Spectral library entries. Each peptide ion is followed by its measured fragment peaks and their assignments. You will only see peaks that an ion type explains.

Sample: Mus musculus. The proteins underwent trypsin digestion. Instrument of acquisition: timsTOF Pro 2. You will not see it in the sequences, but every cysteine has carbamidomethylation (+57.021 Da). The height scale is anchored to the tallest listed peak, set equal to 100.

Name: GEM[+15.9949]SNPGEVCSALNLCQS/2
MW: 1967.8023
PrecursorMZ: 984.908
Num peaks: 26
289.093 18 internal-CQ
334.104 26 b3
349.113 38 internal-M[+15.9949]SN
394.136 81 y3
490.191 25 y4-NH3
507.219 30 y4
517.166 82 b5-H2O
535.178 100 b5
621.265 54 y5
689.254 34 b7
734.347 47 y6
801.274 35 b8-NH3
818.297 85 b8
889.368 19 a9
892.413 27 y8
899.359 14 b9-H2O
900.344 19 b9-NH3
917.367 66 b9
1052.444 61 y9
1077.392 23 b10
1151.517 36 y10
1235.465 14 b12
1348.549 22 b13
1349.559 27 b13 isotope
1434.630 59 y13
1575.690 19 b15
Probability: 0.99

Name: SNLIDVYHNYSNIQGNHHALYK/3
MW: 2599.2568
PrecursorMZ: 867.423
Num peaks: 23
310.172 32 y2
315.163 100 b3
384.713 14 y6^2+
423.256 29 y3
428.247 29 b4
470.242 21 y8^2+
494.293 21 y4
543.278 33 b5
631.353 23 y5
710.828 15 b12^2+
800.402 33 y20^3+
861.751 51 p-NH3^3+
898.427 18 y15^2+
898.933 37 y15^2+ isotope
939.474 46 y8
979.963 36 y16^2+
980.466 60 y16^2+ isotope
1029.504 46 y17^2+
1067.528 31 y9
1087.009 90 y18^2+
1089.502 18 b19^2+
1143.557 64 y19^2+
1200.098 25 y20^2+
Probability: 0.99

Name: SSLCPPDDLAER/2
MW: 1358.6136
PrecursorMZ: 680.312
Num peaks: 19
270.142 9 b3-H2O
288.153 8 b3
375.196 2 y3
408.196 3 y7^2+
448.181 5 b4
456.722 20 y8^2+
488.282 7 y4
527.731 3 y9-H2O^2+
536.739 6 y9^2+
603.308 8 y5
609.283 2 internal-PPDDLA
701.307 2 y6-NH3
718.331 4 y6
797.374 1 y7-H2O
815.390 27 y7
895.422 3 y8-NH3
912.442 100 y8
1054.461 1 y9-H2O
1072.473 12 y9
Probability: 0.99